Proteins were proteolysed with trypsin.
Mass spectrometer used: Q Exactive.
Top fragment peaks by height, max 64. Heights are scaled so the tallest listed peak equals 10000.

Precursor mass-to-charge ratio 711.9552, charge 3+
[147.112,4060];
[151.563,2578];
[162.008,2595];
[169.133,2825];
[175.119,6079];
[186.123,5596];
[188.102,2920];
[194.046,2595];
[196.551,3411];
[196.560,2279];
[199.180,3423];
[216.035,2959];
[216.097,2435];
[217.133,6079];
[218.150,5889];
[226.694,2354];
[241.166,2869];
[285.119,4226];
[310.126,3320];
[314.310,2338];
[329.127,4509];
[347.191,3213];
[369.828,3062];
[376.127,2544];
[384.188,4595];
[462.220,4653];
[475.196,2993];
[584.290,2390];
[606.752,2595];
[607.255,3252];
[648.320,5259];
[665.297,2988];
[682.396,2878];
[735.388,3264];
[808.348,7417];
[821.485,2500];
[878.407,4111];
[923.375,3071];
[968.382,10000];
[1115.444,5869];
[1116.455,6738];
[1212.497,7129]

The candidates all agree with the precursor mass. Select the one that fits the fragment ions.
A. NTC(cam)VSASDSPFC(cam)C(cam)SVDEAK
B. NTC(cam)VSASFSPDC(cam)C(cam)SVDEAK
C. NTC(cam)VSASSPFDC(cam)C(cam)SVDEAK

A, that is, NTC(cam)VSASDSPFC(cam)C(cam)SVDEAK. How many b and y ions does each candidate match? 13 for A, 10 for B and 10 for C.

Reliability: 99%
Assignments: 147.112 is y1; 188.102 is a2; 216.097 is b2; 218.150 is y2; 347.191 is y3; 376.127 is b3; 462.220 is y4; 475.196 is b4; 606.752 is y10^2; 607.255 is y10^2 iso1; 648.320 is y6; 808.348 is y7; 968.382 is y8; 1115.444 is y9; 1116.455 is y9 iso1; 1212.497 is y10